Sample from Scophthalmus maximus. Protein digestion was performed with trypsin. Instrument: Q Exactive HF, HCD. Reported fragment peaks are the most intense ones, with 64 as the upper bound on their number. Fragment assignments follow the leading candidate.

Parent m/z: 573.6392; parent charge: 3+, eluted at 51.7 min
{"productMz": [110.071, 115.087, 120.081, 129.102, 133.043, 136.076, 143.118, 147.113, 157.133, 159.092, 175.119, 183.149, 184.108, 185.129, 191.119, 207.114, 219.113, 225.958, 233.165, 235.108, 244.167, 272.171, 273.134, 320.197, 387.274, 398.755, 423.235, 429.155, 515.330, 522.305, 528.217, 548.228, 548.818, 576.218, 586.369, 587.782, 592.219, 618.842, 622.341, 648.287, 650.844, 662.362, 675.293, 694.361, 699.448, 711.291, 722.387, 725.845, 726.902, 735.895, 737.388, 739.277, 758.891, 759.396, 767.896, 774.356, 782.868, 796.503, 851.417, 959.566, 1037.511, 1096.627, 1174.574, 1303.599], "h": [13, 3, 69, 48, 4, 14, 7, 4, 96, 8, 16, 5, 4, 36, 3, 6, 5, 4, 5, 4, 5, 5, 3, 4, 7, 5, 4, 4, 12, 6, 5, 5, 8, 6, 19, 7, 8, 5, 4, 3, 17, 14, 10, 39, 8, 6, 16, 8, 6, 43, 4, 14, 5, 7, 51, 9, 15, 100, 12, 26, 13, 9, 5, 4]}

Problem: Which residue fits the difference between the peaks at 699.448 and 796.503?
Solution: Spacing 97.055 -> proline (P), residue mass 97.053.

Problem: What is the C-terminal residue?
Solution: Arginine (R)

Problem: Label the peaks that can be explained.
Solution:
- 796.503: y7
- 157.133: a2
- 120.081: immonium F
- 767.896: y13++
- 735.895: y13-CH4SO++
- 694.361: y12++
- 185.129: b2
- 959.566: y8
- 586.369: y5
- 650.844: y11++
- 175.119: y1
- 662.362: y12-CH4SO++
- 136.076: immonium Y
- 110.071: immonium H
- 515.330: y4
- 1096.627: y9
- 699.448: y6
- 548.818: y9++
- 759.396: y13-H2O++ iso1
- 387.274: y3
- 207.114: int. FS-CO
- 758.891: y13-H2O++
- 398.755: y7++
- 618.842: y11-CH4SO++
- 429.155: int. SGM[Oxidation]H
- 622.341: y10++
- 235.108: int. FS

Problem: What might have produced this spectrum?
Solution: ALFSGM[Oxidation]HYPLAQLVR
Confidence in the match: 99%
Next best: n/a

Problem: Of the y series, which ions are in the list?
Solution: y1, y3, y4, y5, y6, y7, y8, y9, y10, y11, y12 and y13.